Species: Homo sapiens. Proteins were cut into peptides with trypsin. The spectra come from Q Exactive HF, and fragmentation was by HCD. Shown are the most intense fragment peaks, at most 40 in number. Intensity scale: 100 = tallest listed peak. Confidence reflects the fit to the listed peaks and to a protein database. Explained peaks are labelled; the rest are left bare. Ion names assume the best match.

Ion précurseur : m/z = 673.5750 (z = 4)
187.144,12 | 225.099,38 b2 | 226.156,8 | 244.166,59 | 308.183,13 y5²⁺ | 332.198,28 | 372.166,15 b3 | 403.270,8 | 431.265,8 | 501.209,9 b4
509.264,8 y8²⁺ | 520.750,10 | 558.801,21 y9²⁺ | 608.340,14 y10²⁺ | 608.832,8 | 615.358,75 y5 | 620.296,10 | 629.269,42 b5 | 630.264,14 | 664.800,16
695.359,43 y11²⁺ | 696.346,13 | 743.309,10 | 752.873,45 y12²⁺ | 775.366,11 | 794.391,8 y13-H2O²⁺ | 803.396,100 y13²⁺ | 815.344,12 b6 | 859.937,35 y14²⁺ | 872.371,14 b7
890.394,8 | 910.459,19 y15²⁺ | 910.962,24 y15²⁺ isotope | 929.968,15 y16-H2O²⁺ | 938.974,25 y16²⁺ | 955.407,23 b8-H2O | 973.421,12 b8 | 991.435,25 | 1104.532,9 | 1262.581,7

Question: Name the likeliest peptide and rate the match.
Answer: SHFEQWGTLTDC(pam)VVMRDPNTKR - 90%

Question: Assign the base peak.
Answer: The peak at m/z 803.396 is the ion y13²⁺, which here means the last 13 residues (TDCVVMRDPNTKR), charge 2+.

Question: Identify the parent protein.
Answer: Heterogeneous nuclear ribonucleoprotein A1 (HNRNPA1, P09651), residues 32 to 53; number of other genes with the same peptide: 2.

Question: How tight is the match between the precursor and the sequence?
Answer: m/z calculated: 673.5746. Resulting error: +0.6 ppm.